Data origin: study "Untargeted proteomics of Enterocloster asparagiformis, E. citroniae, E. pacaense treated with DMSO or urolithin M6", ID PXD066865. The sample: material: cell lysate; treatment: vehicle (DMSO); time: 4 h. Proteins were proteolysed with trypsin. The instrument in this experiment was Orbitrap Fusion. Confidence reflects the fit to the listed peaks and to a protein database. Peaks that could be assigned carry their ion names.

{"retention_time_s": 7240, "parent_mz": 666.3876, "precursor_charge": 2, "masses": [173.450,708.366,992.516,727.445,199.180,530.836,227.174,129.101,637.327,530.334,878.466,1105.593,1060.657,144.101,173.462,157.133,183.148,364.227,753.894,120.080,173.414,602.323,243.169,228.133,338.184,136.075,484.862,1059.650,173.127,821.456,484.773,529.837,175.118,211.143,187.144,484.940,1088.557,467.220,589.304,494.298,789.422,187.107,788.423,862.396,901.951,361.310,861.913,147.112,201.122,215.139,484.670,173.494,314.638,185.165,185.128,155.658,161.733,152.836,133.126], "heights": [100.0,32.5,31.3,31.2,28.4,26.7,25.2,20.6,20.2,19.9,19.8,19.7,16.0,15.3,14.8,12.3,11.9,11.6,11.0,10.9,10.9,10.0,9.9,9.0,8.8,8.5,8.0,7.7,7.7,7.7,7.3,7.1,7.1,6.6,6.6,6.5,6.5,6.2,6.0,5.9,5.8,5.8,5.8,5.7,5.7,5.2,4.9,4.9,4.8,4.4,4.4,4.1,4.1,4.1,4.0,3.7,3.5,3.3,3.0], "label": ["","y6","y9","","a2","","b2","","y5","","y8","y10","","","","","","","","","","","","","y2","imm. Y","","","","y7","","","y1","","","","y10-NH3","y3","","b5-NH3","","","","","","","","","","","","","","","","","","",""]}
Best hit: LLLNGLAGLEYR, high, 99%
Formula: C61H102N16O17
Calculated mass: 1330.7609 Da
Precursor error: -0.2 ppm
Intensity explained: 32%
Cleavages seen: 9 of 11
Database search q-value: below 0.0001